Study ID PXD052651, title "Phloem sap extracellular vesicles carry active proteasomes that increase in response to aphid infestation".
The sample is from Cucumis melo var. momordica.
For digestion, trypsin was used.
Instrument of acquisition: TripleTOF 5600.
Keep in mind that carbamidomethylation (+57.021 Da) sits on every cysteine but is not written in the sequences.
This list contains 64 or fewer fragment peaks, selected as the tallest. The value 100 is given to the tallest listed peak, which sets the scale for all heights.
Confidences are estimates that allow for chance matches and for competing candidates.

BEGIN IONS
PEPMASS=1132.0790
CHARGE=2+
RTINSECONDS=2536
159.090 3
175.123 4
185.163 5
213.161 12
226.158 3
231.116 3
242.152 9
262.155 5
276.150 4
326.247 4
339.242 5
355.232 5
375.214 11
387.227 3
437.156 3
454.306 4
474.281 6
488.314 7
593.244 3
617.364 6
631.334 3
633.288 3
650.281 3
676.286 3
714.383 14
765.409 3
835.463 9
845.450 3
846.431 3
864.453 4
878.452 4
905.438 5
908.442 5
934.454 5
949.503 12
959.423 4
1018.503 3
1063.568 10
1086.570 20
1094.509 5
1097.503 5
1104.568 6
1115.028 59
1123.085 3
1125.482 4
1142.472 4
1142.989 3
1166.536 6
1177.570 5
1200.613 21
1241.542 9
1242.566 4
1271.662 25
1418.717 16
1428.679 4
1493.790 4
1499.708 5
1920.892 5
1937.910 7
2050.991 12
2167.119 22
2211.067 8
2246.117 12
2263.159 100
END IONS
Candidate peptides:
1. VLIQFEDFANHNAFELLSR (high, 99%)
Chemical formula: C104H155N27O30 | Calculated mass: 2262.1433 Da | Explained intensity: 52% | Bonds covered: 13 of 18 | From protein: Malic enzyme (E6C27_scaffold82G003800, A0A5A7VH34) | Protein positions: 276-294
Matched peaks:
m/z 2263.159: precursor
m/z 1271.662: y11
m/z 1200.613: y10
m/z 1086.570: y9
m/z 1418.717: y12
m/z 2050.991: y17
m/z 949.503: y8
m/z 213.161: b2
m/z 835.463: y7
m/z 488.314: y4
m/z 1937.910: y16
m/z 617.364: y5
m/z 355.232: LIQ internal
m/z 1177.570: b10
m/z 262.155: y2
m/z 1499.708: b13
m/z 185.163: a2
m/z 905.438: y15^2
m/z 1920.892: y16-17
m/z 326.247: b3
m/z 1428.679: b12
m/z 454.306: b4
m/z 845.450: b7
m/z 1123.085: precursor-18^2